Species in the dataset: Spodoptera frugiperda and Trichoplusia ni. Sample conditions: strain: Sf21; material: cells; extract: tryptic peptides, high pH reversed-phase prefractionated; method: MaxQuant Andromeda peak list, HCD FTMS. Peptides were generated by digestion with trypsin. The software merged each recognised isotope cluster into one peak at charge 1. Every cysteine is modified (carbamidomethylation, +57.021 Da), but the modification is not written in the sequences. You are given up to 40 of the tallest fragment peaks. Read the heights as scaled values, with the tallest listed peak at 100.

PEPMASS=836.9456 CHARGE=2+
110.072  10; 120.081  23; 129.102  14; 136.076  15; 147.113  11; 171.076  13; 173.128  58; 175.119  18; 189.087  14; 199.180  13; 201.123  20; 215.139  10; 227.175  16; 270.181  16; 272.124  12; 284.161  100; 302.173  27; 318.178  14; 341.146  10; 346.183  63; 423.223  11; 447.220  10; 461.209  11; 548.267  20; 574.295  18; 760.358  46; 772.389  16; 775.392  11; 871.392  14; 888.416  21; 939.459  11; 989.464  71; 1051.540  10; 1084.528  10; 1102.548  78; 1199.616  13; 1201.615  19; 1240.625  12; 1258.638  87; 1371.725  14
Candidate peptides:
1) STLIGVLTQGELDNGR - high
Modifications: none; Calculated monoisotopic mass: 1671.8792 Da; Precursor mass error: -1.5 ppm; Share of listed intensity explained: 71%; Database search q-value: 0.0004; Neutral mass: 1671.877 Da; Order not shown by the fragments: S1-T2, G10-E11, N14-G15
Annotation: 171.08 [b2-H2O], 175.12 [y1], 189.09 [b2], 199.18 [internal LI-CO], 215.14 [internal TL], 227.18 [internal LI], 270.18 [internal IGV], 284.16 [b3-H2O], 302.17 [b3], 346.18 [y3], 461.21 [y4], 574.30 [y5], 760.36 [y7], 871.39 [y8-NH3], 888.42 [y8], 989.46 [y9], 1084.53 [y10-H2O], 1102.55 [y10], 1201.62 [y11], 1240.63 [y12-H2O], 1258.64 [y12], 1371.73 [y13]